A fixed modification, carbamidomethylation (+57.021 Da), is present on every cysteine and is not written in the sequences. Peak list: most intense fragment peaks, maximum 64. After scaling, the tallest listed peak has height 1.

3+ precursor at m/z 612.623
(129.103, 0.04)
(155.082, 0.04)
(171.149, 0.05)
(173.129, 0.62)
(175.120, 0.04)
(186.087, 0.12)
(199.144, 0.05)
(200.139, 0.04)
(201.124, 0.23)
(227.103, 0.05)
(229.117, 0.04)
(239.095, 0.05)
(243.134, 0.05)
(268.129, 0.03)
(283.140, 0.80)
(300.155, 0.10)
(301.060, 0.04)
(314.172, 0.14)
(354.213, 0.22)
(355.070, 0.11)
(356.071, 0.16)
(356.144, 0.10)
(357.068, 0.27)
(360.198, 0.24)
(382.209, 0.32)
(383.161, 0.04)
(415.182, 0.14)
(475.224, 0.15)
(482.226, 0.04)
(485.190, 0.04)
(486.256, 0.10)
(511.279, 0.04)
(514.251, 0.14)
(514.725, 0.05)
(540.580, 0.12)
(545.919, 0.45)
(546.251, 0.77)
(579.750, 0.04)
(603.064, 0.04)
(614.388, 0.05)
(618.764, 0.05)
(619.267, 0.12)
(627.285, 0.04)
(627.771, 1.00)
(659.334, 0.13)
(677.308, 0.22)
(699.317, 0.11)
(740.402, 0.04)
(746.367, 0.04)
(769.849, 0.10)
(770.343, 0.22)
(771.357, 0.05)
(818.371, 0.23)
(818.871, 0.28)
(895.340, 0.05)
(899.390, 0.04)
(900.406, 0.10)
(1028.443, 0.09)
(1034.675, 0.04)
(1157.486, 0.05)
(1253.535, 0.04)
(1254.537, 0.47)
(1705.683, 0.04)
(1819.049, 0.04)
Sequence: TVPGQVPEEEASHN(+0.98)GQR
How sure: 0.99
Modifications: deamidation on N14
Molecular formula: C75H118N24O30
Theoretical neutral mass: 1834.8446 Da
Share of listed intensity explained: 72%
Taxon: Homo sapiens
Identified fragments: internal-PG 155.082, a2 173.129, y1 175.120, internal-GQ 186.087, b2 201.124, internal-PE 227.103, internal-PGQ 283.140, internal-PEE 356.144, y3 360.198, internal-VPGQ 382.209, y4 475.224, internal-PEEE 485.190, y9^2 514.725, y15^3 545.919, y15^3 iso1 546.251, y11-H2O^2 618.764, y11-NH3^2 619.267, y11^2 627.771, y12^2 677.308, y6 699.317, y14^2 769.849, y7 770.343, y15^2 818.371, y15^2 iso1 818.871, y8 899.390, y9 1028.443, y10 1157.486, y11 1254.537

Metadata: The biological material was derived from Homo sapiens. Fragmentation method: HCD.